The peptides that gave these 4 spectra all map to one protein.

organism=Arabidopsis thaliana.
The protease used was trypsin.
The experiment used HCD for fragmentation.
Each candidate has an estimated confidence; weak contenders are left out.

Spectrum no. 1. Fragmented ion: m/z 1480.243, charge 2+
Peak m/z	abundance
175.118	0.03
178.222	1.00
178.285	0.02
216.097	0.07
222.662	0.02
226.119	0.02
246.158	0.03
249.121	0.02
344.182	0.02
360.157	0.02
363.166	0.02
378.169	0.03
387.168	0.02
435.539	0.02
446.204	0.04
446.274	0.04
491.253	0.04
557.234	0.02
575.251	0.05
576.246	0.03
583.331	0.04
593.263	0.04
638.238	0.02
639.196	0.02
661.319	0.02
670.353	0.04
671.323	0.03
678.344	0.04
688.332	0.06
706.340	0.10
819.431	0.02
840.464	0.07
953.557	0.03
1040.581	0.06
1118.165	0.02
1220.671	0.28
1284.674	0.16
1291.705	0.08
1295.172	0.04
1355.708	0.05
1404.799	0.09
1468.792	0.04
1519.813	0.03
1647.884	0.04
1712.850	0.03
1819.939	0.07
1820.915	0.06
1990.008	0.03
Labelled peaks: 175.118 (y1) | 246.158 (y2) | 446.274 (y4) | 583.331 (y5) | 670.353 (y6) | 840.464 (y8) | 953.557 (y9) | 1040.581 (y10) | 1284.674 (y12) | 1355.708 (y13) | 1468.792 (y14) | 216.097 (b2) | 363.166 (b3) | 593.263 (b5) | 706.340 (b6) | 819.431 (b7) | 1220.671 (y12-CH4SO) | 1291.705 (y13-CH4SO) | 1404.799 (y14-CH4SO) | 1519.813 (y15-CH4SO) | 1647.884 (y16-CH4SO) | 1819.939 (y18-CH4SO) | 446.204 (b4-H2O) | 575.251 (b5-H2O) | 688.332 (b6-H2O) | 678.344 (a6) | 344.182 (TEL internal) | 360.157 (FTE-H2O internal) | 378.169 (FTE internal) | 491.253 (FTEL internal)
Putative peptide: SQFTELISGLGDQDLAPM[Oxidation]SLGLSHSLAR
Confidence in the match: almost certain

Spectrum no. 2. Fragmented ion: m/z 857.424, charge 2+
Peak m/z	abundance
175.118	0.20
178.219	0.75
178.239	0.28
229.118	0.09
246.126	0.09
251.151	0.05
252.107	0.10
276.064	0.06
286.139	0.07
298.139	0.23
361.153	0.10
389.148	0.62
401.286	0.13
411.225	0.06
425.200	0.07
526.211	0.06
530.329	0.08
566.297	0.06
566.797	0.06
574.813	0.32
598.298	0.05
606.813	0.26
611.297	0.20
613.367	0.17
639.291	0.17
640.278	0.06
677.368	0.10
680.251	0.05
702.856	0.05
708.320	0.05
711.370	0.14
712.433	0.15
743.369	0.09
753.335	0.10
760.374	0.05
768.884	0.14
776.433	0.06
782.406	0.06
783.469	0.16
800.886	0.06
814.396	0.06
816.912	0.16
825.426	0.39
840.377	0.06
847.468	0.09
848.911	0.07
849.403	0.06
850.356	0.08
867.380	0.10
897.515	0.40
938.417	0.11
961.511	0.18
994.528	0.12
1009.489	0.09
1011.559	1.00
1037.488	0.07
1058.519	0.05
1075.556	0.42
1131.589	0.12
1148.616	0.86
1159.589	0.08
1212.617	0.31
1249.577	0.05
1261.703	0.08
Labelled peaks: 175.118 (y1) | 401.286 (y3) | 530.329 (y4) | 677.368 (y5) | 776.433 (y6) | 847.468 (y7) | 961.511 (y8) | 1075.556 (y9) | 1212.617 (y10) | 606.813 (y10(2+)) | 743.369 (y12(2+)) | 800.886 (y13(2+)) | 229.118 (b2) | 389.148 (b3) | 639.291 (b5) | 753.335 (b6) | 867.380 (b7) | 938.417 (b8) | 1037.488 (b9) | 613.367 (y5-CH4SO) | 712.433 (y6-CH4SO) | 783.469 (y7-CH4SO) | 897.515 (y8-CH4SO) | 1011.559 (y9-CH4SO) | 1058.519 (y9-NH3) | 1148.616 (y10-CH4SO) | 574.813 (y10-CH4SO(2+)) | 598.298 (y10-NH3(2+)) | 1261.703 (y11-CH4SO) | 711.370 (y12-CH4SO(2+)) | 768.884 (y13-CH4SO(2+)) | 850.356 (b7-NH3) | 361.153 (a3) | 611.297 (a5) | 1009.489 (a9) | 825.426 (precursor-CH4SO(2+)) | 848.911 (precursor-NH3(2+)) | 526.211 (DC[Carbamidomethyl]IH internal)
Putative peptide: IDC[Carbamidomethyl]IHNNAVM[Oxidation]ELLR
Confidence in the match: almost certain

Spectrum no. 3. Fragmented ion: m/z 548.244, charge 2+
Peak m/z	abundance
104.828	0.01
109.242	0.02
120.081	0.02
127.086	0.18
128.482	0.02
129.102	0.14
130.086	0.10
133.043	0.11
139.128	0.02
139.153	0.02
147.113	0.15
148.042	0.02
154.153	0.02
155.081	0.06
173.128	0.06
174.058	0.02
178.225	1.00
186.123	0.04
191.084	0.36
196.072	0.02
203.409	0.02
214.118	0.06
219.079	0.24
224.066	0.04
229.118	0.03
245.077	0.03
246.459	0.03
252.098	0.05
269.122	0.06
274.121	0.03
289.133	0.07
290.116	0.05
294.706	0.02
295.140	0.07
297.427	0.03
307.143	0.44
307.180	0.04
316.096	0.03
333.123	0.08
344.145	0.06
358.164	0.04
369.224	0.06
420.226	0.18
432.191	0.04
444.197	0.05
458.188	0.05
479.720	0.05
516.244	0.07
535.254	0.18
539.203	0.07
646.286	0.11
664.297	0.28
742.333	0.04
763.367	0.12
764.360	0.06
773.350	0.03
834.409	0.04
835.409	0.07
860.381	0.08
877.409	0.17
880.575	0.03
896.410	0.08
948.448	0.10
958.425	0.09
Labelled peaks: 147.113 (y1) | 307.143 (y2) | 420.226 (y3) | 535.254 (y4) | 664.297 (y5) | 763.367 (y6) | 877.409 (y7) | 948.448 (y8) | 219.079 (b2) | 333.123 (b3) | 432.191 (b4) | 129.102 (y1-H2O) | 130.086 (y1-NH3) | 289.133 (y2-H2O) | 290.116 (y2-NH3) | 646.286 (y5-H2O) | 860.381 (y7-NH3) | 155.081 (b2-CH4SO) | 269.122 (b3-CH4SO) | 316.096 (b3-NH3) | 191.084 (a2) | 516.244 (precursor-CH4SO(2+)) | 186.123 (NV-CO internal) | 214.118 (NV internal) | 229.118 (VE internal) | 245.077 (ED internal) | 274.121 (LC[Carbamidomethyl] internal) | 344.145 (VED internal) | 358.164 (EDL internal) | 458.188 (NVED internal) | 133.043 (Imm-C(cam))
Putative peptide: M[Oxidation]ANVEDLC[Carbamidomethyl]K
Confidence in the match: almost certain

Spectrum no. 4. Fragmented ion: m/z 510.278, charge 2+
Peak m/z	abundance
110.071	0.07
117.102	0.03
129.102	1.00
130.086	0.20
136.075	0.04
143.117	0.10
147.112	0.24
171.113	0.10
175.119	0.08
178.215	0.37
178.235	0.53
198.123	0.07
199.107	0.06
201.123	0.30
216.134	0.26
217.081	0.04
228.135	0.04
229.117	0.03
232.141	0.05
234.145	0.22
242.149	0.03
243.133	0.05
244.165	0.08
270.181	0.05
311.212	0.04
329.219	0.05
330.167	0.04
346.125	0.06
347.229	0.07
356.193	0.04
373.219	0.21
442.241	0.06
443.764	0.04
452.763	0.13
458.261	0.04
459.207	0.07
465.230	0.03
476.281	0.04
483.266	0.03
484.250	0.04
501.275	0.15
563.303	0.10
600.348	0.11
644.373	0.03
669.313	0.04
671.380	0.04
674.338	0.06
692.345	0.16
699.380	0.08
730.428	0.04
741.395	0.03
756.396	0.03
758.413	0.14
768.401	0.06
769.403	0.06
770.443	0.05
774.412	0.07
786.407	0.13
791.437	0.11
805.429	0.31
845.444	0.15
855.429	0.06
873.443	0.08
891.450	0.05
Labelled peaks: 147.112 (y1) | 234.145 (y2) | 465.230 (y5) | 791.437 (y8) | 452.763 (y9(2+)) | 229.117 (b2) | 442.241 (b4) | 699.380 (b7) | 786.407 (b8) | 873.443 (b9) | 129.102 (y1-H2O) | 130.086 (y1-NH3) | 216.134 (y2-H2O) | 774.412 (y8-NH3) | 768.401 (b8-H2O) | 855.429 (b9-H2O) | 201.123 (a2) | 671.380 (a7) | 758.413 (a8) | 845.444 (a9) | 501.275 (precursor-H2O(2+))
Putative peptide: DLGRLSGSSK
Confidence in the match: almost certain
Apparently also in the isolation window: SKIESELSK/2 at m/z 510.78, with 329.219 (b3) | 347.229 (y3) | 458.261 (b4) | 563.303 (y5) | 674.338 (b6) | 692.345 (y6) | 805.429 (y7)

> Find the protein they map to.
Probable nucleolar protein 5-2 (NOP5-2, Q9MAB3).

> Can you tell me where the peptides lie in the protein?
MANVEDLCK (23-31), IDCIHNNAVMELLR (103-116), SQFTELISGLGDQDLAPMSLGLSHSLAR (120-147), DLGRLSGSSK (401-410).

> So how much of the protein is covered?
61 of 533 residues, which is 11%.